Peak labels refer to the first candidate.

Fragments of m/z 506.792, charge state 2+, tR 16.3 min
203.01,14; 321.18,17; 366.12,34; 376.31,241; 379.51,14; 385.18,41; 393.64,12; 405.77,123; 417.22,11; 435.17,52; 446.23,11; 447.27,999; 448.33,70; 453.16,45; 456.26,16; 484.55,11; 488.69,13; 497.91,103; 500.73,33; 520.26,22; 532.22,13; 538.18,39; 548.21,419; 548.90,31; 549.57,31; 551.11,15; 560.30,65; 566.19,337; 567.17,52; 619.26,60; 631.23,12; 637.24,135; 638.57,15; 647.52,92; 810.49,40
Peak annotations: {"366.12": "b3", "376.31": "y1", "405.77": "y5++", "435.17": "b4-H2O", "447.27": "y2", "448.33": "y2 isotope", "453.16": "b4", "497.91": "p-H2O++", "538.18": "a5", "548.21": "b5-H2O", "560.30": "y3", "566.19": "b5", "567.17": "b5 isotope", "619.26": "b6-H2O", "637.24": "b6", "647.52": "y4", "810.49": "y5"}
Call: AMYSIAK[TMT6plex], 99%
PTMs: a TMT 6/10/11-plex tag on K7; Molecular formula: C43[13C]4H78N9[15N]O12S; Explained intensity: 90%; Bonds covered: 5 of 6; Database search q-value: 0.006; Protein: Tryptophanase (tnaA, Q8XB34); Position in protein: 212-218; Species: Escherichia coli; Measured neutral mass: 1011.569 Da

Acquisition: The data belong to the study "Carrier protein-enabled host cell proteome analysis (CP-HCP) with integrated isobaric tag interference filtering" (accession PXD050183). Species of origin: Escherichia coli. Sample details: strain: DH5-alpha; material: cell lysate digest; medium: LB broth. The sample was digested using trypsin. The mass spectrometer used was Orbitrap Fusion, with CID as the fragmentation method. Expect fragment mass errors of up to 0.5 m/z.